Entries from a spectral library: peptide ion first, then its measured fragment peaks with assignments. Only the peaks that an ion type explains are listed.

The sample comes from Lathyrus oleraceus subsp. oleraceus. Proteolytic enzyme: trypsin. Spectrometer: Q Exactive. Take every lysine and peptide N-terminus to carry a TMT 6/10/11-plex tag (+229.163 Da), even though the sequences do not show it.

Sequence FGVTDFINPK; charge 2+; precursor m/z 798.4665
120.081 70 Imm-F
230.170 100 tag ion
349.244 14 a1
358.265 11 y1-H2O
376.275 27 y1
377.238 15 b1
434.259 17 b2
473.329 56 y2
505.334 13 a3
533.330 9 b3
587.370 11 y3
634.374 5 b4
700.457 4 y4
749.403 65 b5
868.476 7 a6
896.473 27 b6
1009.560 8 b7
1123.598 14 b8
Match confidence: confident, 99%

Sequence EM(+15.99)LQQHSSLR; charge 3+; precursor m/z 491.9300
110.071 58 Imm-H
158.092 8 y1-NH3
175.119 26 y1
230.170 100 tag ion
331.218 9 a1
359.212 36 b1
375.235 10 y3
442.249 32 b2-CH4SO
462.267 37 y4
506.248 28 b2
555.334 19 b3-CH4SO
591.337 5 a3
599.326 21 y5
619.329 5 b3
683.392 13 b4-CH4SO
727.382 7 y6
Match confidence: confident, 99%

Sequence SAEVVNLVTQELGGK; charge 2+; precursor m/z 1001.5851
200.139 3 NL-CO internal
201.123 2 VT internal
214.118 3 VN internal
228.134 3 NL internal
230.170 65 tag ion
289.207 7 a1
300.155 2 AEV internal
313.187 3 VVN internal
317.202 19 b1
327.202 5 VNL internal
359.156 3 TQE internal
360.244 9 a2
370.228 3 b2-H2O
376.275 14 y1
388.239 18 b2
433.297 13 y2
489.287 22 a3
490.319 33 y3
517.282 100 b3
588.356 16 a4
603.403 25 y4
616.350 62 b4
687.424 5 a5
714.433 5 y5-H2O
715.419 34 b5
732.446 18 y5
801.465 6 a6
811.450 3 b6-H2O
829.462 54 b6
860.505 8 y6
914.552 6 a7
942.547 30 b7
961.550 23 y7
1024.590 2 b8-NH3
1041.614 14 b8
1060.618 13 y8
1124.644 3 b9-H2O
1142.664 4 b9
1173.708 5 y9
1270.724 5 b10
1287.745 7 y10
1386.819 5 y11
1399.769 2 b11
2002.160 12 precursor
Match confidence: confident, 99%

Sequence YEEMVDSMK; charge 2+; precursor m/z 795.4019
136.076 5 Imm-Y
230.170 100 tag ion
365.239 13 a1
376.275 24 y1
390.134 2 EEM internal
393.233 12 b1
494.281 12 a2
507.315 7 y2
522.276 25 b2
576.343 2 y3-H2O
594.348 36 y3
623.324 9 a3
651.319 47 b3
691.361 2 y4-H2O
709.376 9 y4
754.365 6 a4
782.359 24 b4
808.443 6 y5
853.433 5 a5
881.429 9 b5
939.484 5 y6
996.457 27 b6
1055.490 2 a7
1065.476 4 b7-H2O
1068.529 4 y7
1083.486 5 b7
1214.526 3 b8
1589.796 32 precursor
Match confidence: confident, 99%

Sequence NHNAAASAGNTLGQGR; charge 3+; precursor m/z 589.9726
110.071 3 Imm-H
112.087 2 Imm-R-NH3
158.092 6 y1-NH3
159.076 2 AS internal
175.119 7 y1
186.087 4 NA internal
198.087 3 NT-H2O internal
215.114 2 y2-NH3
216.097 2 NT internal
230.170 8 tag ion
232.141 2 y2
241.139 12 b2^2
257.124 2 NAA internal
289.648 5 b3-NH3^2
325.164 4 b4-NH3^2
343.173 3 y3-NH3
344.213 16 b1
360.198 3 y3
404.716 6 b6^2
417.221 8 y4
439.227 6 b7-H2O^2
453.278 4 a2
481.272 33 b2
530.305 9 y5
595.317 100 b3
666.351 65 b4
737.393 22 b5
745.395 6 y7
802.419 9 y8
873.453 5 y9
1031.527 5 y11
Match confidence: confident, 99%